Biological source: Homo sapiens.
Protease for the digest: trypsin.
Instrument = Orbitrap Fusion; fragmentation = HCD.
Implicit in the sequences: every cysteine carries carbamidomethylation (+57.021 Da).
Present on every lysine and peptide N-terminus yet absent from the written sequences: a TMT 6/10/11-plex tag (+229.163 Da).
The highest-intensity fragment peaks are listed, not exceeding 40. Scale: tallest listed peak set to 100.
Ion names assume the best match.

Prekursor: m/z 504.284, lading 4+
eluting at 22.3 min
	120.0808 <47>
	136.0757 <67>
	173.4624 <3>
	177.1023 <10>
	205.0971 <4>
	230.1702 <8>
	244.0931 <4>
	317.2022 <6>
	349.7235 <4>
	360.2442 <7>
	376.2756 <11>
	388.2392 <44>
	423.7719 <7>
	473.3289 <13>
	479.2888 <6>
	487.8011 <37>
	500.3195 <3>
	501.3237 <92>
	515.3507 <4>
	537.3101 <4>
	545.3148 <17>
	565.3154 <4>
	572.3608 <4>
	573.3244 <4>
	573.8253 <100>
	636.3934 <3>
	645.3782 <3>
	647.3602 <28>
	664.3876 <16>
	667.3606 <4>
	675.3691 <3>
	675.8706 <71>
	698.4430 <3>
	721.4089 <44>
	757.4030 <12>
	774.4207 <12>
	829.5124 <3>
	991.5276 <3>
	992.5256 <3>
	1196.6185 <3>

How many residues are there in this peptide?
A total of 14 residues.

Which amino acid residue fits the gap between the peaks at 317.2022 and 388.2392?
Difference 71.0370, in line with alanine (A) (residue mass 71.0371).

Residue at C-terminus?
Lysine, written K.

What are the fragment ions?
{"120.0808": "imm F", "136.0757": "imm Y", "177.1023": "int. GF-CO", "205.0971": "int. GF", "230.1702": "tag ion", "244.0931": "int. DQ", "317.2022": "b1", "360.2442": "a2", "376.2756": "y1", "388.2392": "b2", "423.7719": "y5 2+", "473.3289": "a3", "479.2888": "y6-NH3 2+", "487.8011": "y6 2+", "501.3237": "b3", "515.3507": "y2-NH3", "545.3148": "y7 2+", "565.3154": "y8-NH3 2+", "573.8253": "y8 2+", "636.3934": "a4", "647.3602": "y9 2+", "664.3876": "b4", "667.3606": "y10-NH3 2+", "675.8706": "y10 2+", "721.4089": "b5", "757.4030": "y11 2+", "829.5124": "y5-NH3"}

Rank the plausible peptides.
SAIYGFGDQSNLRK
Estimated confidence: high

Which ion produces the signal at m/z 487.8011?
It is y6 2+ at m/z 487.8011: the last 6 residues (QSNLRK), charge 2+.

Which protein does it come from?
Saccharopine dehydrogenase-like oxidoreductase (SCCPDH, Q8NBX0), residues 199 to 212.

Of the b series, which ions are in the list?
b1, b2, b3, b4 and b5.

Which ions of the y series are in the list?
y1, y5, y6, y7, y8, y9, y10 and y11.